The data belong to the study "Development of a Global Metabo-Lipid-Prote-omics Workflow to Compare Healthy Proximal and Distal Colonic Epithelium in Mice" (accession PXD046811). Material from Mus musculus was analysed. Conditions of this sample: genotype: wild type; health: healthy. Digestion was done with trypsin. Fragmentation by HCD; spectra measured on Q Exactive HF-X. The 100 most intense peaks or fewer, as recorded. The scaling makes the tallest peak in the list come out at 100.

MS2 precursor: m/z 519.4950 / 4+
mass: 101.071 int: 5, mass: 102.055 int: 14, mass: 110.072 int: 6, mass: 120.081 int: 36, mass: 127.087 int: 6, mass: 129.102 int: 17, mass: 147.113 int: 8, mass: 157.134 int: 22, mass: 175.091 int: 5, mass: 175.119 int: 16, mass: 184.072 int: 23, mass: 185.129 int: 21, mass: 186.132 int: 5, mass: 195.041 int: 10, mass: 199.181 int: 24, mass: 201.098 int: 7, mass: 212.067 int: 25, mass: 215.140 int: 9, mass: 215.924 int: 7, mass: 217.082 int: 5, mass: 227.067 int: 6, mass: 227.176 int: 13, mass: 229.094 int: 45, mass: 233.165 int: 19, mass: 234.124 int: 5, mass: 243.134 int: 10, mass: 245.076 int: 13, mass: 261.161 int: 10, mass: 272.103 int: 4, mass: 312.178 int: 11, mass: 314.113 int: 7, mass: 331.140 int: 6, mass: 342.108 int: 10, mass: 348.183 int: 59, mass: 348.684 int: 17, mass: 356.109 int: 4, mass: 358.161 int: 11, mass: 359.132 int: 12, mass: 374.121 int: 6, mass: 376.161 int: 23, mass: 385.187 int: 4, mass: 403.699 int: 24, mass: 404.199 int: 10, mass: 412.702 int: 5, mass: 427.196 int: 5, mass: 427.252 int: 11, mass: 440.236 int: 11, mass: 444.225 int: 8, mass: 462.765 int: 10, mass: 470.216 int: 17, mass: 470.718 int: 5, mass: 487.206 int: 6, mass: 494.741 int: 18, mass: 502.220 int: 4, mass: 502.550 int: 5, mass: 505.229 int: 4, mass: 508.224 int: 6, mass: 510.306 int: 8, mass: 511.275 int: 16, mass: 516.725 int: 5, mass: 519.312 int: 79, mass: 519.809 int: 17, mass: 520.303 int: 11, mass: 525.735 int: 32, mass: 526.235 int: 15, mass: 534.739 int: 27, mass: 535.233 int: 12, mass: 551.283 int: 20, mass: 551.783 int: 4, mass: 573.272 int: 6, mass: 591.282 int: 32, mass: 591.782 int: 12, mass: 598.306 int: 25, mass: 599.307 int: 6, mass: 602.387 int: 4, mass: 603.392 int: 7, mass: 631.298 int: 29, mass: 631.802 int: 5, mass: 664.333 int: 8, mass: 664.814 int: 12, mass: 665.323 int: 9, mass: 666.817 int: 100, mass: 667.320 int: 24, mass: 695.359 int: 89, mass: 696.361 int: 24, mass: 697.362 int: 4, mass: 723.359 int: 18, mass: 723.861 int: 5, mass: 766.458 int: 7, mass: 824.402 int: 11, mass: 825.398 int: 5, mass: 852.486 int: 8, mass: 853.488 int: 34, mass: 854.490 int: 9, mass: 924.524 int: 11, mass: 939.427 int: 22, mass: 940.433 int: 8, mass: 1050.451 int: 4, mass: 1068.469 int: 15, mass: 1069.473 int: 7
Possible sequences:
1) WLGKNNFFEDEPSAQHR, probable, 90%
Chemical formula: C93H131N27O28 | Precursor mass error: -7.1 ppm
Annotation: y(6) at 695.359 | y(6)²⁺ at 348.183 | imm. F at 120.081 | y(9)-H2O²⁺ at 525.735 | y(9)²⁺ at 534.739 | y(5) at 598.306 | y(7)-H2O²⁺ at 403.699 | y(6) M+1 at 696.361 | internal NNF at 376.161 | y(8) at 939.427 | y(6)²⁺ M+1 at 348.684 | y(8)²⁺ at 470.216 | y(1) at 175.119 | y(4) at 511.275 | y(9)-H2O²⁺ M+1 at 526.235 | y(9) at 1068.469 | imm. E at 102.055 | y(2) at 312.178 | y(3) at 440.236 | y(7) at 824.402 | y(7)-H2O²⁺ M+1 at 404.199 | y(8) M+1 at 940.433 | y(9) M+1 at 1069.473 | imm. H at 110.072 | y(5) M+1 at 599.307 | internal EDE at 374.121 | y(8)²⁺ M+1 at 470.718 | y(7)²⁺ at 412.702 | imm. Q at 101.071 | y(7) M+1 at 825.398 | y(6) M+2 at 697.362 | internal EDE-H2O at 356.109 | y(9)-H2O at 1050.451